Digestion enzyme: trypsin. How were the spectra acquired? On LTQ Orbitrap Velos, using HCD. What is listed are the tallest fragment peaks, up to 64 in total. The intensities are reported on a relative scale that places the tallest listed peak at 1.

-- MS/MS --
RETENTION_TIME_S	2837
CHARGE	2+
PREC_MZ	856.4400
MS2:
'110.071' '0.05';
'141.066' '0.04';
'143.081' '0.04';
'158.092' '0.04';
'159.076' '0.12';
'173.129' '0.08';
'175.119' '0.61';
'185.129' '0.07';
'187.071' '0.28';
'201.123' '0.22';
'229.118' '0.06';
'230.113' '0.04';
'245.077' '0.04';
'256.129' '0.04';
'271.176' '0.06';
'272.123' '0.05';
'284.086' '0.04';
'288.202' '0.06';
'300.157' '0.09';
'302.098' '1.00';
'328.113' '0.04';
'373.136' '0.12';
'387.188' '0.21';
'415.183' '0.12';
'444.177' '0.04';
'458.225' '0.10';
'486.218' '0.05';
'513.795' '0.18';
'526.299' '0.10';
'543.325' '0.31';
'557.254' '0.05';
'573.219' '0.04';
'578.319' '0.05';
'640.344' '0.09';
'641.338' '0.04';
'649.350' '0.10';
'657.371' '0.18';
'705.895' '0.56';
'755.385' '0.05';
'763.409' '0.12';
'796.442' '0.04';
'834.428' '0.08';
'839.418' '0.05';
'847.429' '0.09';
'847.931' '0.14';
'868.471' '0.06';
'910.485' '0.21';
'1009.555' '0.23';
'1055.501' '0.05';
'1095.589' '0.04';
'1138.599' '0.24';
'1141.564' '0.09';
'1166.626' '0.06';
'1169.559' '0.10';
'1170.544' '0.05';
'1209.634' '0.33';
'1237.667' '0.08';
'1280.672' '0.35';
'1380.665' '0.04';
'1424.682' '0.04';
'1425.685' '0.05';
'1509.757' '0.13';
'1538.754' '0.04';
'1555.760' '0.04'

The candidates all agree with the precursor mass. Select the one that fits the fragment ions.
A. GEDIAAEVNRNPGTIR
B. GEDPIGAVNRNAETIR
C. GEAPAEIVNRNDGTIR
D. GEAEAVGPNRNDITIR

It's A: GEDIAAEVNRNPGTIR.

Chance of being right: 99%
Annotation: 143.081 = internal-AA; 158.092 = y1-NH3; 159.076 = a2; 175.119 = y1; 185.129 = internal-IA; 187.071 = b2; 201.123 = internal-DI-CO; 229.118 = internal-DI; 245.077 = internal-ED; 256.129 = internal-PGT; 271.176 = y2-NH3; 272.123 = internal-AAE; 284.086 = b3-H2O; 288.202 = y2; 300.157 = internal-DIA; 302.098 = b3; 387.188 = a4; 415.183 = b4; 458.225 = a5; 486.218 = b5; 513.795 = y9^2+; 526.299 = y5-NH3; 543.325 = y5; 557.254 = b6; 578.319 = y10^2+; 640.344 = y6-NH3; 649.350 = y12^2+; 657.371 = y6; 705.895 = y13^2+; 763.409 = y14^2+; 796.442 = y7-NH3; 847.429 = p-H2O^2+; 847.931 = p-NH3^2+; 910.485 = y8-NH3; 1009.555 = y9-NH3; 1055.501 = b10; 1138.599 = y10-NH3; 1141.564 = a11; 1169.559 = b11; 1209.634 = y11-NH3; 1280.672 = y12-NH3; 1424.682 = b14; 1425.685 = b14 iso1